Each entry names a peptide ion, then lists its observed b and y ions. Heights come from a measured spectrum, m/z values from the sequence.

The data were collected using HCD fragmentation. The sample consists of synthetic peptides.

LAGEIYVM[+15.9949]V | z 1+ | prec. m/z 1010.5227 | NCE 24
265.122 : 18 y2
364.190 : 23 y3
371.193 : 16 b4
484.277 : 16 b5
527.253 : 51 y4
640.337 : 17 y5
647.340 : 52 b6
746.408 : 100 b7
826.401 : 9 y7
893.444 : 45 b8

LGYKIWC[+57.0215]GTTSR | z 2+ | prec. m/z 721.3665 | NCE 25
175.119 : 13 y1
334.176 : 9 b3
462.271 : 25 b4
521.268 : 12 y5
554.782 : 28 y9^2
575.355 : 43 b5
636.314 : 17 y10^2
664.824 : 12 y11^2
681.298 : 21 y6
761.434 : 12 b6
867.378 : 100 y7
980.462 : 86 y8

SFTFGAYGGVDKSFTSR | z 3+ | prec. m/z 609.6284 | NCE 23
235.108 : 20 b2
336.155 : 10 b3
363.199 : 2 y3
363.201 : 2 y6^2
420.714 : 1 y7^2
483.224 : 1 b4
498.759 : 1 y9^2
510.267 : 1 y4
527.270 : 4 y10^2
540.245 : 1 b5
597.299 : 2 y5
608.801 : 9 y11^2
611.282 : 1 b6
644.320 : 9 y12^2
672.831 : 58 y13^2
725.394 : 1 y6
746.365 : 50 y14^2
796.889 : 100 y15^2
840.421 : 2 y7
870.423 : 1 y16^2
1053.532 : 1 y10

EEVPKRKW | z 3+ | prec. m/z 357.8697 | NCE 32
205.097 : 4 y1
259.092 : 2 b2
309.198 : 4 y4^2
333.192 : 3 y2
357.724 : 100 y5^2
407.258 : 5 y6^2
434.256 : 2 b7^2
471.780 : 1 y7^2
489.293 : 14 y3
617.388 : 47 y4
714.441 : 27 y5

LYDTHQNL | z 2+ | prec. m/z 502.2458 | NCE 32
132.102 : 15 y1
246.145 : 5 y2
277.155 : 28 b2
374.203 : 16 y3
392.182 : 6 b3
445.704 : 2 y7^2
511.262 : 46 y4
612.310 : 41 y5
630.288 : 9 b5
727.337 : 100 y6
758.347 : 11 b6
872.390 : 16 b7
890.400 : 76 y7

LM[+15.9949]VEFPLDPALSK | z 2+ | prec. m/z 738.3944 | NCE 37
147.113 : 4 y1
234.145 : 15 y2
261.127 : 61 b2
347.229 : 11 y3
360.195 : 15 b3
418.266 : 5 y4
420.745 : 3 y8^2
489.238 : 6 b4
515.319 : 100 y5
608.335 : 2 y11^2
630.346 : 9 y6
636.306 : 1 b5
743.430 : 2 y7
840.483 : 30 y8
987.551 : 12 y9
1116.594 : 3 y10
1215.662 : 4 y11